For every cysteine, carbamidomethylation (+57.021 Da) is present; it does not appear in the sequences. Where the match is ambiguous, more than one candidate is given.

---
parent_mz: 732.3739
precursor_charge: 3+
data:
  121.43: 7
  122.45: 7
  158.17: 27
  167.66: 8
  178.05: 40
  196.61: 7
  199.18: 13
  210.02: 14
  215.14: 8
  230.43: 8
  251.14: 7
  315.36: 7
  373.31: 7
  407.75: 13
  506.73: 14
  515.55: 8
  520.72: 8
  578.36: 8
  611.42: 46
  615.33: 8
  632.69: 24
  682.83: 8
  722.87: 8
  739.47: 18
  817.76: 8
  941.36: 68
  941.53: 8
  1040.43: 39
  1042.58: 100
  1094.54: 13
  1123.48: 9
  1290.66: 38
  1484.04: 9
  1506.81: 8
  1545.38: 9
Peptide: CNLHMNGNVITSDQPILLR
Confidence: 0.90
PTMs: only the fixed ones; Elemental formula: C92H155N29O29S2; Theoretical neutral mass: 2194.0987 Da; Precursor mass error: +0.5 ppm; Matched intensity: 47%; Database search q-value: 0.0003; Protein: Polymerase delta-interacting protein 3 (POLDIP3, Q9BY77); Position in protein: 346-364; Precursor neutral mass: 2194.100 Da; Stretches of unproven order: C1-N8, S12-D13, P15-R19
Explained peaks:
y5	611.42
y6 +Q	739.47
y8 +SD	941.53
y9 +T	1042.58
b8	941.36
b9 +V	1040.43
b9++	520.72
int IT	215.14

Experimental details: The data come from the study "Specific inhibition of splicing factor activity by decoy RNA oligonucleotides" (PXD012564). The analysed material came from Homo sapiens. Peptides were generated by digestion with trypsin. Instrument: Q Exactive. Charge deconvolution was applied to those fragments whose charge was readable.